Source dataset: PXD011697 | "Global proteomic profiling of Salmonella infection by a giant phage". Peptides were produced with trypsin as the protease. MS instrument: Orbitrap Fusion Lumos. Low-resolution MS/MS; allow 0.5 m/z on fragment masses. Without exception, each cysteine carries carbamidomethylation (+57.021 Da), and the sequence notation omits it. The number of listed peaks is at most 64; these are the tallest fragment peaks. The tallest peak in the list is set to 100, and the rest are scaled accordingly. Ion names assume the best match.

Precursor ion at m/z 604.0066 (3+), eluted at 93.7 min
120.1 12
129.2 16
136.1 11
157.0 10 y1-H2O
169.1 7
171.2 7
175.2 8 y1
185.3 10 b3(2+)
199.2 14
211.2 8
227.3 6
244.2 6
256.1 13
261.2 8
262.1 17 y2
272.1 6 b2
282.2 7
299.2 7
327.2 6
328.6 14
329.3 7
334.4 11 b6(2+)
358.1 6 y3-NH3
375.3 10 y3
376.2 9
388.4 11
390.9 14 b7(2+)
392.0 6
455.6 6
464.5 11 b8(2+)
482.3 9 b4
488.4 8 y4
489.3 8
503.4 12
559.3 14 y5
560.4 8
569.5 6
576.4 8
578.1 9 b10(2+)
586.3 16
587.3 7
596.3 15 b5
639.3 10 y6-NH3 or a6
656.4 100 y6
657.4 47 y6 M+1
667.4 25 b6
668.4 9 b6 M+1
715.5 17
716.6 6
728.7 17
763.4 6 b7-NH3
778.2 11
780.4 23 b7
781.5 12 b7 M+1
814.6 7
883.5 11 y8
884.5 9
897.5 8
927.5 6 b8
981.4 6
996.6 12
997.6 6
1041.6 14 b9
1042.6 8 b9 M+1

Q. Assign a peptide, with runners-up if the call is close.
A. RDPLNALM(+15.99)NIPAILSR
Probability correct: 99%
Competing matches: none

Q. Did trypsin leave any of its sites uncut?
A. Missed sites: 1, after R1.

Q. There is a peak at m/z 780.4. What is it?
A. m/z 780.4 corresponds to b7, i.e. the first 7 residues (RDPLNAL), charge 1+.